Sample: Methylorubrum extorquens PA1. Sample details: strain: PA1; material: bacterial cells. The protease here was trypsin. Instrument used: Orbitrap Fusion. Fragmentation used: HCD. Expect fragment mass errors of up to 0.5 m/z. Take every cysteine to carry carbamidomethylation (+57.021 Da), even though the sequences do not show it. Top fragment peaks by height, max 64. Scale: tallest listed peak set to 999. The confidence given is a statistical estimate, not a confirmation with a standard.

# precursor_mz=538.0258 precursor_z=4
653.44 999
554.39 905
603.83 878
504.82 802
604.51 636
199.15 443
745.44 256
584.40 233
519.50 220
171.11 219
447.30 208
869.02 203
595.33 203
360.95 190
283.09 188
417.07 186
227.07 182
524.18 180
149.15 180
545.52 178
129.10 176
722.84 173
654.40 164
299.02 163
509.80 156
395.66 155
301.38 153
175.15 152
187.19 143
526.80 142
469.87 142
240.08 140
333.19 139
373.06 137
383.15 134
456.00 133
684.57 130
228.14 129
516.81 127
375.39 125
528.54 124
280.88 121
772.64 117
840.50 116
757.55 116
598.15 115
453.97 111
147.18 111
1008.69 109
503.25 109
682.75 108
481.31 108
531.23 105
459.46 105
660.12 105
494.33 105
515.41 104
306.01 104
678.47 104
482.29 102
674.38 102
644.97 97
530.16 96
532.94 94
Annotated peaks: y1 +K 147.18, y5 584.40, y9 1008.69, y9++ 504.82, y10++ +V 554.39, y11++ +V 603.83, y12++ +V 653.44, y15++ +CDV 840.50, y16++ +G 869.02, b7 745.44, a2 199.15
Rank 1: LIDAGCDVVVVDTAHGHSRK 0.99
Modifications: only the fixed ones
Monoisotopic mass: 2148.0746 Da
Precursor error: -0.2 ppm
Explained intensity: 39%
Backbone bonds with an ion: 9 of 19
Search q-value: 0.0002
Source protein: Inosine-5'-monophosphate dehydrogenase (guaB, A0A1S1P243)
Precursor neutral mass: 2148.074 Da